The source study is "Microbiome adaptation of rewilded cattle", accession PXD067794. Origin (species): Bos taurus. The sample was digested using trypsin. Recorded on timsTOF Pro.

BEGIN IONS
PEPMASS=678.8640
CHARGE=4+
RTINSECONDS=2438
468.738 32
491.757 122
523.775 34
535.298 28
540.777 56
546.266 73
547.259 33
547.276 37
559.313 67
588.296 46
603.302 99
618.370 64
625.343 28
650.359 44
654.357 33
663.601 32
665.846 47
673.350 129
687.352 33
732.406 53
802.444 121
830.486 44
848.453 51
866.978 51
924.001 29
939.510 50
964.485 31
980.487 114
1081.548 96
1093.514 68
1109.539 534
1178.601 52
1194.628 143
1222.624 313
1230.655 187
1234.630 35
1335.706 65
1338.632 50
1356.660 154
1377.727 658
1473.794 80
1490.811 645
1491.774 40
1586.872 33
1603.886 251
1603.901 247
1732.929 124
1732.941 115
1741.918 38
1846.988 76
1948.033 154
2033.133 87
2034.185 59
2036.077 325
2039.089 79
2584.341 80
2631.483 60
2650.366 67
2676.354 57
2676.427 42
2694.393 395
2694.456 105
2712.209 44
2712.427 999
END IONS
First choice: KPVHGVM(ox)TNEIIFNGEVVRPGFQK
Est. probability: 0.90
Modified residues: oxidation on M7
Calculated mass: 2711.4217 Da
Error: +1.9 ppm
Backbone bonds with an ion: 11 of 23
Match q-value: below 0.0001
Protein: Mucin-5AC (MUC5AC, F2FB41)
Neutral mass: 2711.427 Da
Peak assignments: {"parent": 2712.427, "y_12": 1377.727, "y_13": 1490.811, "b_10": 1109.539, "b_11": 1222.624, "y_14": 1603.901, "y_11": 1230.655, "y_17": 1948.033, "y_21^2": 1194.628, "y_14^2": 802.444, "y_15": 1732.941, "b_9": 980.487, "b_11-17^2": 603.302, "a_10": 1081.548, "y_23": 2584.341, "y_13-17": 1473.794, "y_16": 1846.988, "b_10-18^2": 546.266, "b_12": 1335.706, "b_6": 618.370, "y_6": 732.406, "y_15^2": 866.978, "b_8-18": 848.453, "y_14-17": 1586.872, "y_16^2": 924.001, "y_14^3": 535.298}